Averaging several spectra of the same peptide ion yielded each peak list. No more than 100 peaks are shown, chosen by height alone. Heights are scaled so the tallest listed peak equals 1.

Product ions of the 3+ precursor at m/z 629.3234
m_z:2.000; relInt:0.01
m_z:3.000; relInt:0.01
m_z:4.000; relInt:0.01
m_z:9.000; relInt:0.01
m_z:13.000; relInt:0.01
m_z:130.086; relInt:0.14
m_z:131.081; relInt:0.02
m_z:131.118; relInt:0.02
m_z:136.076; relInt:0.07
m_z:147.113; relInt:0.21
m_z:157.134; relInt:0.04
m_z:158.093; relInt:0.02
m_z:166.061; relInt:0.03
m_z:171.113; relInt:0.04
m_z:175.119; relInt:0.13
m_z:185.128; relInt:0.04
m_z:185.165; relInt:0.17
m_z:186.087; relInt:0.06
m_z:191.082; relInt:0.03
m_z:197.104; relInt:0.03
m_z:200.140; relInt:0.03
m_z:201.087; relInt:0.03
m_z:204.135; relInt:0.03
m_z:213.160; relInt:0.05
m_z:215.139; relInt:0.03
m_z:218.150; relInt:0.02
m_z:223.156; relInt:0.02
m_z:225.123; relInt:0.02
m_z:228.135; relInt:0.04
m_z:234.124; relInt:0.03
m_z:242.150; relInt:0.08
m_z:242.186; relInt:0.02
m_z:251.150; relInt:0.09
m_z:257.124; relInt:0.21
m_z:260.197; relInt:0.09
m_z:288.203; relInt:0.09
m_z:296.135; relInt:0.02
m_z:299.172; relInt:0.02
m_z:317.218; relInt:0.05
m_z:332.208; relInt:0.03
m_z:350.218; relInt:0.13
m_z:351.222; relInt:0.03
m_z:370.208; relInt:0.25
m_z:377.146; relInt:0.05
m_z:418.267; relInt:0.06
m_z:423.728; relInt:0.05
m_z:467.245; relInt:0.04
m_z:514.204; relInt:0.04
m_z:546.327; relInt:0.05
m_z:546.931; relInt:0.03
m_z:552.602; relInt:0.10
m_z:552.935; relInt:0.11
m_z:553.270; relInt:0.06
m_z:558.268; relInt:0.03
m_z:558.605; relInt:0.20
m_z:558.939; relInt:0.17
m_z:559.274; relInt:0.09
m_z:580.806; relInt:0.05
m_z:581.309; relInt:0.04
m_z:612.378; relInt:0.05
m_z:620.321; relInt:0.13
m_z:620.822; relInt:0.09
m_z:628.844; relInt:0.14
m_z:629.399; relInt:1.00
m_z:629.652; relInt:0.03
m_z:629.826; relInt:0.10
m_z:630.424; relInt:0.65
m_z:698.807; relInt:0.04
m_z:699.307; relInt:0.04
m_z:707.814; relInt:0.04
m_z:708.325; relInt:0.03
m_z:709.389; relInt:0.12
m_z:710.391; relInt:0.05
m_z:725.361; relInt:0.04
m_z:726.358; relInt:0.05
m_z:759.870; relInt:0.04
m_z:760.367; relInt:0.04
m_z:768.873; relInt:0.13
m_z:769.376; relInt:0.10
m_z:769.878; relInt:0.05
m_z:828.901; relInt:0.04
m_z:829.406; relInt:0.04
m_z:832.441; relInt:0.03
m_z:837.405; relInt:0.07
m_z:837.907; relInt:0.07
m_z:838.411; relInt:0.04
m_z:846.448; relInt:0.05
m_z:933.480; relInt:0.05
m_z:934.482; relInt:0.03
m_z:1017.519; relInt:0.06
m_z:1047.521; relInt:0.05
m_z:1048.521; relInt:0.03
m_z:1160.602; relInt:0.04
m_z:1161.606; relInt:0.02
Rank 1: VLHSAW(diox)LNSHYQTGLK [0.99]
Mods: dioxidation on W6
Monoisotopic mass: 1884.9482 Da
Share of listed intensity explained: 44%
Protein match: Magnesium-transporting ATPase, P-type 1 (mgtA, P0ABB8)
Location: 399-414
Stretches of unproven order: V1-L2, A5-W6
Labelled peaks: 147.113 y1, 558.605 y14³⁺, 558.939 y14³⁺ iso1, 185.165 a2, 130.086 y1-NH3, 350.218 b3, 768.873 y13²⁺, 709.389 y6, 769.376 y13²⁺ iso1, 260.197 y2, 251.150 int. LH, 559.274 y14³⁺ iso2, 837.405 y14²⁺, 136.076 Y immonium, 837.907 y14²⁺ iso1, 418.267 y4, 846.448 y7, 1047.521 y9, 933.480 y8, 317.218 y3, 580.806 y10²⁺, 710.391 y6 iso1, 213.160 b2, 377.146 int. SAW(diox), 769.878 y13²⁺ iso2, 726.358 b6, 423.728 y7²⁺, 546.327 y5, 828.901 y14-NH3²⁺, 514.204 int. HSAW(diox), 171.113 int. GL, 760.367 y13-NH3²⁺, 725.361 y12²⁺, 838.411 y14²⁺ iso2, 228.135 int. LN, 581.309 y10²⁺ iso1, 829.406 y14-NH3²⁺ iso1, 467.245 y8²⁺, 1160.602 y10, 759.870 y13-H2O²⁺, 1048.521 y9 iso1, 934.482 y8 iso1, 332.208 b3-H2O, 200.140 int. LN-CO, 351.222 b3 iso1, 223.156 int. LH-CO, 1161.606 y10 iso1, 242.186 y2-H2O, 296.135 int. HSA

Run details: The origin of the sample is Escherichia coli. For these spectra the fragmentation method was HCD.